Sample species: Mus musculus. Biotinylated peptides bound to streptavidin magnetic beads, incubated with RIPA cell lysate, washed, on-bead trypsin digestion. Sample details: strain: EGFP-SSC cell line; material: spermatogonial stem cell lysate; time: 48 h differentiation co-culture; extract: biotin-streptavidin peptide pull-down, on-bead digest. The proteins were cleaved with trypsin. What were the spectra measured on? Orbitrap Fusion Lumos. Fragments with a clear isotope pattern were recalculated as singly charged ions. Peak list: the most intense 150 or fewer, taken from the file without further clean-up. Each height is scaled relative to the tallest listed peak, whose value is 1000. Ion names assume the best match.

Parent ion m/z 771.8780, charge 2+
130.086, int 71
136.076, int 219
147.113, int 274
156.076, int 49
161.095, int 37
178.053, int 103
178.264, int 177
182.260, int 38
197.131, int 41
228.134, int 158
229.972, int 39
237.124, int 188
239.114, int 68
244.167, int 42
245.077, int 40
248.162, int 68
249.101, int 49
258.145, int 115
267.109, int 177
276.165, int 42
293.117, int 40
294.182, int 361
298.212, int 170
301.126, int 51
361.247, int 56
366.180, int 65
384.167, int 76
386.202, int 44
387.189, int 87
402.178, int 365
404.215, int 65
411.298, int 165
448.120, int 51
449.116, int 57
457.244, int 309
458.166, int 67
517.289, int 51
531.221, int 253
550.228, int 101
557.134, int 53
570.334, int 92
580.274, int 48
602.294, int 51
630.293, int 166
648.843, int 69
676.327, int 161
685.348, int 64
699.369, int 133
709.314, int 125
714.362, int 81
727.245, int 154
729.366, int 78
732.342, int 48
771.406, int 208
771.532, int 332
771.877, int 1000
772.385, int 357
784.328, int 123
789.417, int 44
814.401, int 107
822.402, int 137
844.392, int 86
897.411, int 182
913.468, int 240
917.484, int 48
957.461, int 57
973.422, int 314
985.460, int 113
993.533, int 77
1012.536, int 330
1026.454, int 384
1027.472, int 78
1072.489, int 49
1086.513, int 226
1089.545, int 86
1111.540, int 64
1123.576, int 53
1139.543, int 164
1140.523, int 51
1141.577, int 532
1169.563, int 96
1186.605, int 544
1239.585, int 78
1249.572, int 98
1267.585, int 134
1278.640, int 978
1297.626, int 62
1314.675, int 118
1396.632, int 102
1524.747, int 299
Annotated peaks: 147.11 -> y1 +K; 294.18 -> y2 +F; 457.24 -> y3 +Y; 570.33 -> y4 +I; 699.37 -> y5 +E; 814.40 -> y6 +D; 913.47 -> y7 +V; 1012.54 -> y8 +V; 1141.58 -> y9 +E; 1278.64 -> y10 +H; 402.18 -> b3 +TYH; 531.22 -> b4 +E; 630.29 -> b5 +V; 729.37 -> b6 +V; 844.39 -> b7 +D; 973.42 -> b8 +E; 1086.51 -> b9 +I; 1249.57 -> b10 +Y; 1396.63 -> b11 +F; 130.09 -> y1-NH3; 1123.58 -> y9-H2O; 384.17 -> b3-H2O; 237.12 -> a2; 602.29 -> a5; 771.88 -> prec^2; 239.11 -> internal HE-CO; 245.08 -> internal DE; 249.10 -> internal HE-H2O; 267.11 -> internal HE; 366.18 -> internal HEV; 136.08 -> Y immonium; 772.39 -> prec^2+i
Call: TYHEVVDEIYFK
Probability: 99%
Could also be: none in contention
Mods: none
Precursor mass error: +0.8 ppm
Matched intensity: 54%
Bonds covered: 10 of 11
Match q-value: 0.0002